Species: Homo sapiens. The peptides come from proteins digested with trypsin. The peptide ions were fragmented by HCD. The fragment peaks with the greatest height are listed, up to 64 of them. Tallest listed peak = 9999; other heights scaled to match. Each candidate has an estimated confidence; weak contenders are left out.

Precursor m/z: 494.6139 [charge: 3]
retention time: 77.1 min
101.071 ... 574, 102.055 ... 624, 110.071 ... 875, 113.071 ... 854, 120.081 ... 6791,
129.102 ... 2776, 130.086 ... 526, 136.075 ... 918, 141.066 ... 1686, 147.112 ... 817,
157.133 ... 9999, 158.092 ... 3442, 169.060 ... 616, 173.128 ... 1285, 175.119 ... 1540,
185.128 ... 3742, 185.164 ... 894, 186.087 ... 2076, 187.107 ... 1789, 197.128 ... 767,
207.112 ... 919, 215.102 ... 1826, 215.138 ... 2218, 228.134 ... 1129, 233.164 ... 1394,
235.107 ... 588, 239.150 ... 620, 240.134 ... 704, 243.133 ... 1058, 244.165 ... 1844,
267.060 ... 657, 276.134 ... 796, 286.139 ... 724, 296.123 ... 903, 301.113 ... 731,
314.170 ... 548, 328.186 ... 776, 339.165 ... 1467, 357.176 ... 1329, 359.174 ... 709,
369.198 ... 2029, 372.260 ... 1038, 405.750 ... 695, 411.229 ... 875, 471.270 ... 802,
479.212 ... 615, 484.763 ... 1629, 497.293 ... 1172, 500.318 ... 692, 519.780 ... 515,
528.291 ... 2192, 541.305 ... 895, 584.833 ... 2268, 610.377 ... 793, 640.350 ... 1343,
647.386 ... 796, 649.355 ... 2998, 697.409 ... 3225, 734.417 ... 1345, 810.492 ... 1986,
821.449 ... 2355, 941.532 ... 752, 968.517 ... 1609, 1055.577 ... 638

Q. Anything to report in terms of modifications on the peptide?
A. No reportable modification.

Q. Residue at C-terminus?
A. R, that is, arginine.

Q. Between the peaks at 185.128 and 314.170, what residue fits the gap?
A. They sit 129.042 apart, and that matches glutamate (E) (residue mass 129.043).

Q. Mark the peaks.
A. y_1+ (175.119), y_3+ (369.198), y_4+ (497.293), y_5+ (610.377), y_6+ (697.409), y_7+ (810.492), y_7++ (405.750), y_8+ (941.532), y_8++ (471.270), y_9+ (1055.577), y_9++ (528.291), y_10++ (584.833), y_11++ (649.355), b_2+ (185.128), b_3+ (314.170), y_1-NH3+ (158.092), y_9-NH3++ (519.780), y_11-H2O++ (640.350), b_9-NH3+ (968.517), a_2+ (157.133), internal LE-CO (215.138), internal LN (228.134), internal LE (243.133), internal ELN-H2O (339.165), internal ELN (357.176), internal LNM (359.174), immonium E (102.055), immonium H (110.071)

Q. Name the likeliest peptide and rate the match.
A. ALELNMLSLKGHR (confidence 99%)

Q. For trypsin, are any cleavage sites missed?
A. Number missed: 1, directly after K10.

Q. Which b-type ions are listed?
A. b2 and b3.

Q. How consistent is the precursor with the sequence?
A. Referenced to the computed m/z of 494.6134, the error is +1.0 ppm.